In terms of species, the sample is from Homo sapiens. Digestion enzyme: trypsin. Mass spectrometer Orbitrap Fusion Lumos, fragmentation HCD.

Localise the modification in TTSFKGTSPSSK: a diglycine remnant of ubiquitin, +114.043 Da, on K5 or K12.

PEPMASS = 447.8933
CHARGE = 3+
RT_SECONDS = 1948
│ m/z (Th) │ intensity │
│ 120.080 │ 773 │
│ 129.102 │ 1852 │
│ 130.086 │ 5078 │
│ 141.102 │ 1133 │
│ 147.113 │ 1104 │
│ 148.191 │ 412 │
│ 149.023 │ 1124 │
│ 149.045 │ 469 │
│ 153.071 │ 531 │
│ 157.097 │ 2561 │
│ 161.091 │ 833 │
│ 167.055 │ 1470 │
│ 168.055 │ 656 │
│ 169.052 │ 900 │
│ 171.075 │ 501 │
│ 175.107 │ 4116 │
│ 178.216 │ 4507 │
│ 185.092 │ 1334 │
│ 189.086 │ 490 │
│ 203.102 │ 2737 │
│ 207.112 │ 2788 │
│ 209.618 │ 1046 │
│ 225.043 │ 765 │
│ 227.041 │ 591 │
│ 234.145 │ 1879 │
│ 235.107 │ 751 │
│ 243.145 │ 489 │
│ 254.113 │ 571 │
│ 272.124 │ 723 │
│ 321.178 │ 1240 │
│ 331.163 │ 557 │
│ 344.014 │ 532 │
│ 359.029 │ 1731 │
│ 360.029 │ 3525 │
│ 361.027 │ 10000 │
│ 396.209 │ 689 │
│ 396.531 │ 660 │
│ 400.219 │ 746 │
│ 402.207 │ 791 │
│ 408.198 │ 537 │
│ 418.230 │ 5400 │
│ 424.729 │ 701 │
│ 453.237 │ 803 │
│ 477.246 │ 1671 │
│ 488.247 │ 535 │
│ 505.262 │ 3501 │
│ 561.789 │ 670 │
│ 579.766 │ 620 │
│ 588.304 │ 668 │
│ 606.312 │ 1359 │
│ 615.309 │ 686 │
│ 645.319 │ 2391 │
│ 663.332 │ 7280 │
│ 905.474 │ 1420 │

Site assignment: K5 (TTSFK(gg)GTSPSSK). What is seen for y4 at 418.230, y5 at 505.262 and y7 at 663.332 fits K5 and does not fit K12.

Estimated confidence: 0.99
Assignments: {"F immonium": 120.080, "y1-H2O": 129.102, "y1-NH3": 130.086, "y1": 147.113, "y3++": 161.091, "TS-H2O internal": 171.075, "a2": 175.107, "b2-H2O": 185.092, "TS internal": 189.086, "b2": 203.102, "SF-CO internal": 207.112, "y4++": 209.618, "y2": 234.145, "SF internal": 235.107, "b3-H2O": 272.124, "y3": 321.178, "y4-H2O": 400.219, "y4": 418.230, "y8++": 453.237, "SFK(gg) internal": 477.246, "K(gg)GTS internal": 488.247, "y5": 505.262, "y6-H2O": 588.304, "y6": 606.312, "y7-H2O": 645.319, "y7": 663.332, "y8": 905.474}